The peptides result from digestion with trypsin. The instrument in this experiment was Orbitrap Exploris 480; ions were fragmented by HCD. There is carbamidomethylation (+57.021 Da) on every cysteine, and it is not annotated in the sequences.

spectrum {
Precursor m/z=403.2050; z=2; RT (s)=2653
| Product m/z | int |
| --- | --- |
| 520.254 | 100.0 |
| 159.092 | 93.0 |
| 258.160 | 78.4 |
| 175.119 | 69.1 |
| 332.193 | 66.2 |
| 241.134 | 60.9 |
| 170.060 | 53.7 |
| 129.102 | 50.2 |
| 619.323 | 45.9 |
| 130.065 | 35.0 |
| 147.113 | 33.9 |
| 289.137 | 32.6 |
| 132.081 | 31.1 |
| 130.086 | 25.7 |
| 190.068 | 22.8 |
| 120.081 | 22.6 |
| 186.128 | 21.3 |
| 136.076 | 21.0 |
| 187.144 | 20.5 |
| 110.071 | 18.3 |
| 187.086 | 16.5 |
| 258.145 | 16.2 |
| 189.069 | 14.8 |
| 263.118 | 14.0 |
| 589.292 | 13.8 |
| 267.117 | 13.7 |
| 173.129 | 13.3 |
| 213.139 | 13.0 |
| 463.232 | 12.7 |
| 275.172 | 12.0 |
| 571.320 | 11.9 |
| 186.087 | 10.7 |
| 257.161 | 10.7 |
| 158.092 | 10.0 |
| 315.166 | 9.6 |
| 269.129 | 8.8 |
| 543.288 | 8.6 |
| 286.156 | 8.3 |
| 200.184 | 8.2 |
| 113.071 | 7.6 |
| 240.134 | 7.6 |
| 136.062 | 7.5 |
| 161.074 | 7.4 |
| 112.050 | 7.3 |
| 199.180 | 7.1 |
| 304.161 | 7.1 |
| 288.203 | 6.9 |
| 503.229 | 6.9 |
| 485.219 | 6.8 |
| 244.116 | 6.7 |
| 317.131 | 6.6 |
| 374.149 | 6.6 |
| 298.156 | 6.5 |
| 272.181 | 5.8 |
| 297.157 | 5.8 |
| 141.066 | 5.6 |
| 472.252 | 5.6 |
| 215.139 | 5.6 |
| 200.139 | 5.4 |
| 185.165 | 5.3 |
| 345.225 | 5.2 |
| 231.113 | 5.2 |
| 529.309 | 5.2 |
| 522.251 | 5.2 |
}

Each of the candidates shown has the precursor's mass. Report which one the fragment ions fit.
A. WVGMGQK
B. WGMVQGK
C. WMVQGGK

A, which is WVGMGQK.

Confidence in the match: near certain
Fragment assignments:
  520.254 y5
  159.092 Imm-W
  258.160 a2
  332.193 y3
  129.102 y1-H2O
  619.323 y6
  147.113 y1
  130.086 y1-NH3
  258.145 y2-NH3
  463.232 y4
  275.172 y2
  257.161 y2-H2O
  315.166 y3-NH3
  286.156 b2
  503.229 y5-NH3
  374.149 internal-GMGQ